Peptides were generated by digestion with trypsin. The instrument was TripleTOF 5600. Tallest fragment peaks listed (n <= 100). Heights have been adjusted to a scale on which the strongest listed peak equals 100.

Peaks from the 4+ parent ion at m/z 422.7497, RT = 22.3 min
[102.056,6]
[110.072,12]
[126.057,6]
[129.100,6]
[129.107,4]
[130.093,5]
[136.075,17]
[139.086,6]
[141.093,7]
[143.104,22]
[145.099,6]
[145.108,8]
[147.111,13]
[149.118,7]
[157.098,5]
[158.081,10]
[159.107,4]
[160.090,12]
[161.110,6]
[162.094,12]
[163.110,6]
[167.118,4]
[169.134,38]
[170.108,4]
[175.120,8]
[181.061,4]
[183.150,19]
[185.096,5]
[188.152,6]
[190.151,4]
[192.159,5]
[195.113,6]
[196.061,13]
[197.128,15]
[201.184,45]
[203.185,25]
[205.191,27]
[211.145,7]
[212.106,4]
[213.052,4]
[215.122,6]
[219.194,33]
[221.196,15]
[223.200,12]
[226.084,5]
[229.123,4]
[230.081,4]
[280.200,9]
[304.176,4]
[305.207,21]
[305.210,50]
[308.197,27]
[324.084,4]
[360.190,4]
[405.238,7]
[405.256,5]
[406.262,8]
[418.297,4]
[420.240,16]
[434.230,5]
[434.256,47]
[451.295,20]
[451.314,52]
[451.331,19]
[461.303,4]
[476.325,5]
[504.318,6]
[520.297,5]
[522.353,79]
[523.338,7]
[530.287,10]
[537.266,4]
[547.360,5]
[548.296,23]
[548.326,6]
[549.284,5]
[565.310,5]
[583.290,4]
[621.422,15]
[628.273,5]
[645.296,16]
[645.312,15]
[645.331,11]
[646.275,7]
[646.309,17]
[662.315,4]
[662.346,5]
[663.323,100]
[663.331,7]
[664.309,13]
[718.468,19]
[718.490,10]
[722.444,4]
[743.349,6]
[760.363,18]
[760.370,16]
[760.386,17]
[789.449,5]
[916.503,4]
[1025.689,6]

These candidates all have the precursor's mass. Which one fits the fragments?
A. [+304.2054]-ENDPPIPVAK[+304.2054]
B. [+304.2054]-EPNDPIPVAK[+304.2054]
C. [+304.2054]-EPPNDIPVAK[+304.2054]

[+304.2054]-ENDPPIPVAK[+304.2054], choice A. b and y ions matched: 8 for A, 6 for B and 5 for C.

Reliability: very strong, 99%
Peak annotations:
451.314	y1
522.353	y2
621.422	y3
718.468	y4
434.256	b1
548.296	b2
663.323	b3
760.386	b4
530.287	b2-18
645.312	b3-18
743.349	b4-17
406.262	a1
520.297	a2
308.197	internal-PPI
504.318	internal-PPIPV
102.056	Imm-E
305.210	intact tag